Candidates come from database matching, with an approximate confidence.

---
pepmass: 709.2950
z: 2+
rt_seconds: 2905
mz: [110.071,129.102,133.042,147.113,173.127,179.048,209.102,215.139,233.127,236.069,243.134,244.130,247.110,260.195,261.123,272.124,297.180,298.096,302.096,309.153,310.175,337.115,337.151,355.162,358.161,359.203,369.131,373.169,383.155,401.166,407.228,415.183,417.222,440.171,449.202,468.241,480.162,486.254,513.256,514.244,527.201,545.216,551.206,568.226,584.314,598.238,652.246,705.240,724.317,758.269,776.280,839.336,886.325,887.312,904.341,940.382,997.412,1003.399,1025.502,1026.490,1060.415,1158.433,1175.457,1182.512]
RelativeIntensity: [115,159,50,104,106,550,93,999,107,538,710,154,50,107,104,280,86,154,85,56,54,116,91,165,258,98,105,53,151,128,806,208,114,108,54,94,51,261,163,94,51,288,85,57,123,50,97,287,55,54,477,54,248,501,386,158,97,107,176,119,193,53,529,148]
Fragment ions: 110.07 [H immonium], 133.04 [C(cam) immonium], 179.05 [y1], 209.10 [int(HA)], 215.14 [a2], 236.07 [y2], 243.13 [b2], 272.12 [int(DGV)], 298.10 [int(C[+57.0215]H)], 302.10 [int(EDG)], 337.12 [y3], 358.16 [b3], 369.13 [int(AC[+57.0215]H)], 401.17 [int(EDGV)], 415.18 [b4], 440.17 [int(AC[+57.0215]HA)], 486.25 [a5], 514.24 [b5], 527.20 [y5-H2O], 545.22 [y5], 705.24 [y6], 758.27 [y7-H2O], 776.28 [y7], 886.33 [y8-H2O], 887.31 [y8-NH3], 904.34 [y8], 1003.40 [y9], 1060.42 [y10], 1158.43 [y11-NH3], 1175.46 [y11], 1182.51 [b11]
First choice: LEDGVQAC[+57.0215]HATGC[+57.0215]
Match confidence: secure
Not ruled out: nothing close
Modifications: carbamidomethylation on C8 and carbamidomethylation on C13 | Formula: C55H88N18O22S2 | Theoretical neutral mass: 1416.5762 Da | Mass error: -0.5 ppm | Protein: IgGFc-binding protein (FCGBP, Q9Y6R7) | Position in protein: 4841-4853 | Organism: Homo sapiens | Measured neutral mass: 1416.575 Da

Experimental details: Origin (species): Homo sapiens. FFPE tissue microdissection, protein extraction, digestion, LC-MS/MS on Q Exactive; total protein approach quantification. Sample details: material: colorectal tissue, microdissected cells (FFPE); clinical group: normal mucosa. Fragmentation by HCD.